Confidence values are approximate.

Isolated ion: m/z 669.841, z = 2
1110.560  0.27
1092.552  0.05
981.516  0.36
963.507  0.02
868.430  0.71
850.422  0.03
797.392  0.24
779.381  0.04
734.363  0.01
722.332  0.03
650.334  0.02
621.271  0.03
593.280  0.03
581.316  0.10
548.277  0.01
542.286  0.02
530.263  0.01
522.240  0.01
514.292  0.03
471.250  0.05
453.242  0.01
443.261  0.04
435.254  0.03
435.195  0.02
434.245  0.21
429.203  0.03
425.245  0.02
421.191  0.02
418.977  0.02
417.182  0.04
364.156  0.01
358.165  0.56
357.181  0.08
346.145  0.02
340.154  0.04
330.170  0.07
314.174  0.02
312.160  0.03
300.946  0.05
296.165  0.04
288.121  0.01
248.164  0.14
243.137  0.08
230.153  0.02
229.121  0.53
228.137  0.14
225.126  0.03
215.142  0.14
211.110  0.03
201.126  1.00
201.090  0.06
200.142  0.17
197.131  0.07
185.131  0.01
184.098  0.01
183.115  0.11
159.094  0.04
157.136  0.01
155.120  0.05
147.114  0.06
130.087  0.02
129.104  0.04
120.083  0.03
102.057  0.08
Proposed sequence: N(+0.98)LEIAESFWTK
Reliability: 0.99
Chemical formula: C62H91N13O20 | Bonds covered: 8 of 10
Fragment matches:
1110.560  0.27 [y9+]
1092.552  0.05 [y9-H2O+]
981.516  0.36 [y8+]
963.507  0.02 [y8-H2O+]
868.430  0.71 [y7+]
850.422  0.03 [y7-H2O+]
797.392  0.24 [y6+]
779.381  0.04 [y6-H2O+]
734.363  0.01 [?]
722.332  0.03 [?]
650.334  0.02 [y5-H2O+]
621.271  0.03 [?]
593.280  0.03 [?]
581.316  0.10 [y4+]
548.277  0.01 [?]
542.286  0.02 [b5+]
530.263  0.01 [?]
522.240  0.01 [internal SFWT]
514.292  0.03 [a5+]
471.250  0.05 [b4+]
453.242  0.01 [b4-H2O+]
443.261  0.04 [?]
435.254  0.03 [?]
435.195  0.02 [internal AESF]
434.245  0.21 [y3+]
429.203  0.03 [?]
425.245  0.02 [?]
421.191  0.02 [internal SFW]
418.977  0.02 [?]
417.182  0.04 [?]
364.156  0.01 [internal ESF]
358.165  0.56 [b3+]
357.181  0.08 [?]
346.145  0.02 [internal ESF-H2O]
340.154  0.04 [b3-H2O+]
330.170  0.07 [a3+]
314.174  0.02 [internal EIA]
312.160  0.03 [?]
300.946  0.05 [?]
296.165  0.04 [internal EIA-H2O]
288.121  0.01 [internal AES]
248.164  0.14 [y2+]
243.137  0.08 [internal LE]
230.153  0.02 [y2-H2O+]
229.121  0.53 [b2+]
228.137  0.14 [?]
225.126  0.03 [internal LE-H2O]
215.142  0.14 [internal LE-CO]
211.110  0.03 [b2-H2O+]
201.126  1.00 [a2+]
201.090  0.06 [internal AE]
200.142  0.17 [?]
197.131  0.07 [?]
185.131  0.01 [internal IA]
184.098  0.01 [?]
183.115  0.11 [?]
159.094  0.04 [imm(W)]
157.136  0.01 [internal IA-CO]
155.120  0.05 [?]
147.114  0.06 [y1+]
130.087  0.02 [y1-NH3+]
129.104  0.04 [y1-H2O+]
120.083  0.03 [imm(F)]
102.057  0.08 [imm(E)]

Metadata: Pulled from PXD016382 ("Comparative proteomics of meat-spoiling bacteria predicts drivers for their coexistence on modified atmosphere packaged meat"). Experimental condition: material: bacterial cells; medium: meat simulation medium; time: exponential growth phase. The digest was prepared with trypsin. MS instrument: Q Exactive HF-X | fragmentation: HCD.